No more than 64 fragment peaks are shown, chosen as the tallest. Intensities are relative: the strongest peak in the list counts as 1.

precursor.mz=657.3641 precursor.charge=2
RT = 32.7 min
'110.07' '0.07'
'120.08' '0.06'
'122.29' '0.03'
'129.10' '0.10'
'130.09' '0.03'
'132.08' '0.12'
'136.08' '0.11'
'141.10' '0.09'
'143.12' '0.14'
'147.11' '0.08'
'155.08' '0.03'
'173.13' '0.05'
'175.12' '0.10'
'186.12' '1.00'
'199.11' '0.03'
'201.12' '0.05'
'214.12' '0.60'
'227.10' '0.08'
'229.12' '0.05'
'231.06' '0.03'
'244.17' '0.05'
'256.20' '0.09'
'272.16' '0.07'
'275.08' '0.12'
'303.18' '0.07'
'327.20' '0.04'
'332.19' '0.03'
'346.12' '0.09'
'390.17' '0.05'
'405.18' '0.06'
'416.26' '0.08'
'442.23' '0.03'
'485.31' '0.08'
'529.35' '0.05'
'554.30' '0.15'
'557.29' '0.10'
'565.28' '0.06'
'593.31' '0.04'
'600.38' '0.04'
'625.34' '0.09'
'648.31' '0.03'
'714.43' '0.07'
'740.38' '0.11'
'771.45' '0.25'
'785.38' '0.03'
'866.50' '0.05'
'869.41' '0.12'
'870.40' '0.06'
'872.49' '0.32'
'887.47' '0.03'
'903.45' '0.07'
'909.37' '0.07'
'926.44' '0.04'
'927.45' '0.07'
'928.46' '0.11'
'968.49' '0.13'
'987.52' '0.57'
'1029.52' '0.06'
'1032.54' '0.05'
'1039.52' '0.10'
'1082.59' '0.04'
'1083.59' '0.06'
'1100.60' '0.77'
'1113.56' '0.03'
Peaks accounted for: y(1) = 175.12, y(2) = 303.18, y(3) = 416.26, y(4) = 529.35, y(5) = 600.38, y(6) = 714.43, y(7) = 771.45, y(8) = 872.49, y(9) = 987.52, y(10) = 1100.60, b(2) = 214.12, b(3) = 327.20, b(4) = 442.23, b(8) = 785.38, y(10)-H2O = 1082.59, a(2) = 186.12, int ID-CO = 201.12, int ID = 229.12
Peptide matches:
  [+57.0215]-GVIDTGNALIQR (65%)
Measured neutral mass: 1312.714 Da

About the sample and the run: The sample was obtained from Scophthalmus maximus. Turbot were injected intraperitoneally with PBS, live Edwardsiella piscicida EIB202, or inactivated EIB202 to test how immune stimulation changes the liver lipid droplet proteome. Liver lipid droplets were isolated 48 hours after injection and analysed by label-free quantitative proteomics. Recorded for this sample: material: liver lipid droplets; time: 48 hours post-injection; treatment: PBS injection (control). The peptides come from proteins digested with trypsin. These are HCD spectra acquired on Q Exactive HF.